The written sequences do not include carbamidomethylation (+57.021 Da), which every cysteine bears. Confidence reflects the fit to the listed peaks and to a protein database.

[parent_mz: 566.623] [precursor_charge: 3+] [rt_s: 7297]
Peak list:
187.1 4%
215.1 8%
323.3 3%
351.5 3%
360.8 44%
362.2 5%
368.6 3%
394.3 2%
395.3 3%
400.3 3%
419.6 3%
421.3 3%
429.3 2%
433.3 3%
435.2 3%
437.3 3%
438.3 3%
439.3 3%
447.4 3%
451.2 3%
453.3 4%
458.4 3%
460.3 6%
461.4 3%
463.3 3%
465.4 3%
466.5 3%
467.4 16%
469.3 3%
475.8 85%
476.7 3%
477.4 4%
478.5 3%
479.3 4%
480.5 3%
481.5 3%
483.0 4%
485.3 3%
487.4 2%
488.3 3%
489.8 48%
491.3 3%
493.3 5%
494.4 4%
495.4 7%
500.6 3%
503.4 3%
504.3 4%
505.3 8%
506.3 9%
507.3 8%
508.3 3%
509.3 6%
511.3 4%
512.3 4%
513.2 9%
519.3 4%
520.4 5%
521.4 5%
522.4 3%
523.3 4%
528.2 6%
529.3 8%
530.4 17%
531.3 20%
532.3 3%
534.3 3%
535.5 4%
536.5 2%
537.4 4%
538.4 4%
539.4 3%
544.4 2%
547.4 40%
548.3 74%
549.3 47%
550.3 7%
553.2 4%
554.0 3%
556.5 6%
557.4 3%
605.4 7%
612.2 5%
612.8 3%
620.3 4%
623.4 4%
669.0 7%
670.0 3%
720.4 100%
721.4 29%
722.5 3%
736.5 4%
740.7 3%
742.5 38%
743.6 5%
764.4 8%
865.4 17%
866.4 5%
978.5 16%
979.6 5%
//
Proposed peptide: DVFLEM[+15.9949]NIPYSVVR
Posterior probability: 99%
PTMs: oxidation on M6
Molecular formula: C77H120N18O23S
Theoretical neutral mass: 1696.8494 Da
Share of listed intensity explained: 34%
Bond coverage: 6 of 13
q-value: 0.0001
Organism: Homo sapiens
Observed mass: 1696.847 Da
Order not shown by the fragments: D1-V2, L4-N7, S11-R14
Interpreted peaks: 460.3 (y4) | 623.4 (y5) | 720.4 (y6) | 360.8 (y6(2+)) | 742.5 (y12(2+)) | 215.1 (b2) | 362.2 (b3) | 865.4 (b7) | 978.5 (b8) | 489.8 (b8(2+)) | 721.4 (y6 13C) | 866.4 (b7 13C) | 979.6 (b8 13C)

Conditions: Source species: Homo sapiens. Proteolysis: trypsin. Fragmentation was carried out by CID. Fragment masses are of low resolution, good to about 0.5 m/z.